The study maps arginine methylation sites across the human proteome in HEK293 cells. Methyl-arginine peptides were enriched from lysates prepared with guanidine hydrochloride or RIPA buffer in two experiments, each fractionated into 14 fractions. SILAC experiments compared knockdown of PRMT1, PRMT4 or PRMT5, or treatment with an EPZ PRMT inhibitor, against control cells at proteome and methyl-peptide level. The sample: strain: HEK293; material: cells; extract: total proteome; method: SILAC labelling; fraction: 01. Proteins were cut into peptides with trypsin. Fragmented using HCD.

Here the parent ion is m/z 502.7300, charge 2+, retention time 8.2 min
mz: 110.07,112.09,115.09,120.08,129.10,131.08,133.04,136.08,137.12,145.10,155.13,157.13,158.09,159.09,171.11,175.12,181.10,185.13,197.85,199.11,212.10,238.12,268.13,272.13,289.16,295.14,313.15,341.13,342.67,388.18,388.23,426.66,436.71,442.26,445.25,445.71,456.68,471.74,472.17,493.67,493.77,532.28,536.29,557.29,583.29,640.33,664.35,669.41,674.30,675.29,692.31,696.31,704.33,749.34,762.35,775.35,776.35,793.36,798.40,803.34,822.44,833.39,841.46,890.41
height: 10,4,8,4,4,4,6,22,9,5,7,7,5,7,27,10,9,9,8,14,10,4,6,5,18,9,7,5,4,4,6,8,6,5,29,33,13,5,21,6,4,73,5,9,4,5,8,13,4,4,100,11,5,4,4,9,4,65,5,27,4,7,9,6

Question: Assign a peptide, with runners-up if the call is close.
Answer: GGPTC(+57.02)SGVGGR
Probability correct: 99%

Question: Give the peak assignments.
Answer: 175.12 [y(1)] | 289.16 [y(3)] | 388.23 [y(4)] | 445.25 [y(5)] | 532.28 [y(6)] | 692.31 [y(7)] | 793.36 [y(8)] | 890.41 [y(9)] | 445.71 [y(9)++] | 212.10 [b(3)] | 313.15 [b(4)] | 158.09 [y(1)-NH3] | 272.13 [y(3)-NH3] | 674.30 [y(7)-H2O] | 675.29 [y(7)-NH3] | 775.35 [y(8)-H2O] | 388.18 [y(8)-H2O++] | 436.71 [y(9)-H2O++] | 295.14 [b(4)-H2O] | 171.11 [internal PT-CO] | 181.10 [internal PT-H2O] | 199.11 [internal PT] | 112.09 [imm. R-NH3] | 133.04 [imm. C(cam)]